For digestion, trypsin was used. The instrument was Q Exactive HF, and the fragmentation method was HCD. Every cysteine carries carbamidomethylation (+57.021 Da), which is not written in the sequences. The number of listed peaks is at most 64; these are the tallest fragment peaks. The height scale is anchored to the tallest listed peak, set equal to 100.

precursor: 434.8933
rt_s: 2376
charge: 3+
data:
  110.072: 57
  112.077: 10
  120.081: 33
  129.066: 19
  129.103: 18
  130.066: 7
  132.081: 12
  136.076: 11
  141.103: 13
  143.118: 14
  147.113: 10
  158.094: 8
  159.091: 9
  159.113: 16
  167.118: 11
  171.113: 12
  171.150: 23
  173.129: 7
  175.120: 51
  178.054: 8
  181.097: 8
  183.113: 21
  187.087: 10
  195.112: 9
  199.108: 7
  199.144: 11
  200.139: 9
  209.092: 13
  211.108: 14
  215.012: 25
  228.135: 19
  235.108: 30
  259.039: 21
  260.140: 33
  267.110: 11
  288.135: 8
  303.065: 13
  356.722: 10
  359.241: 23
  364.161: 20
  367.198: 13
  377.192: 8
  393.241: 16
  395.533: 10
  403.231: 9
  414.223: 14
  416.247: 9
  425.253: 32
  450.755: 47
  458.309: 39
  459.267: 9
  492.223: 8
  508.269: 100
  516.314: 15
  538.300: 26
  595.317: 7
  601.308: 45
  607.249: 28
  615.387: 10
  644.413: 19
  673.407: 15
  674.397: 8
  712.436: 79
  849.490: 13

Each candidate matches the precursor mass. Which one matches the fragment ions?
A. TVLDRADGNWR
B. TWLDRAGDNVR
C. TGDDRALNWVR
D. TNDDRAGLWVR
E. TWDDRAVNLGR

Candidate E.

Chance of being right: 0.99
Fragment ions: 508.269 -> y9++; 175.120 -> y1; 450.755 -> y8++; 601.308 -> y10++; 260.140 -> a2; 364.161 -> b6-H2O++; 393.241 -> y7++; 159.091 -> imm W; 459.267 -> y4; 288.135 -> b2; 158.094 -> y1-NH3
Likely co-fragmented peptide: INPEHPVLIDR [z=3] - 228.135 -> b2; 403.231 -> y3; 516.314 -> y4; 615.387 -> y5; 712.436 -> y6; 849.490 -> y7